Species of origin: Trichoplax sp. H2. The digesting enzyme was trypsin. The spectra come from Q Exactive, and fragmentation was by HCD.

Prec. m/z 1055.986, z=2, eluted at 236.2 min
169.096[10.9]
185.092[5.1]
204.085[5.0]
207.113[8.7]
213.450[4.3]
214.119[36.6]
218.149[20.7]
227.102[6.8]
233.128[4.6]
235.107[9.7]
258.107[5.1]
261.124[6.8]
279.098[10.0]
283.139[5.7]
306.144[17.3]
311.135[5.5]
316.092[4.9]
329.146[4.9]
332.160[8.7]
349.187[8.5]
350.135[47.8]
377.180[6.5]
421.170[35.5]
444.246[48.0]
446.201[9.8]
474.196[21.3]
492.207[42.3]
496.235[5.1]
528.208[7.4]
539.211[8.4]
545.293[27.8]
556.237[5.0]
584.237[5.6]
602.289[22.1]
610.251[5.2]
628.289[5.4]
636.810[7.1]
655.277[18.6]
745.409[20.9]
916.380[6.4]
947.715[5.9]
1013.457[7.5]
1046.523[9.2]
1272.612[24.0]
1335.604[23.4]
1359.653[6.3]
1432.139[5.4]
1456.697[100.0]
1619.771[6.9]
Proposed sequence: AAAYDYPSPEWDSITPEAK (99%)
Calculated monoisotopic mass: 2109.9531 Da
Explained intensity: 79%
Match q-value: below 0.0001
Source protein: calcium/calmodulin-dependent protein kinase (TRIADDRAFT_50756, B3S632)
Observed mass: 2109.957 Da
Stretches of unproven order: P9-E10, W11-D12, S13-I14, P16-E17, A18-K19
What each peak is:
y13 1456.70
y4 444.25
int AYD 350.14
b5 492.21
b3 214.12
int AAYD 421.17
y5 545.29
y11 1272.61
b5-H2O 474.20
y7 745.41
y2 218.15
b6 655.28
int AAY 306.14
int YD 279.10
int AY 235.11
y9 1046.52
int AY-CO 207.11
a4 349.19
int YDYP 539.21
int PEWD 528.21
y11^2 636.81
y14 1619.77
int YP 261.12
int PE 227.10
b4 377.18
y12 1359.65
y11-NH3^2 628.29
int PS 185.09
int YP-CO 233.13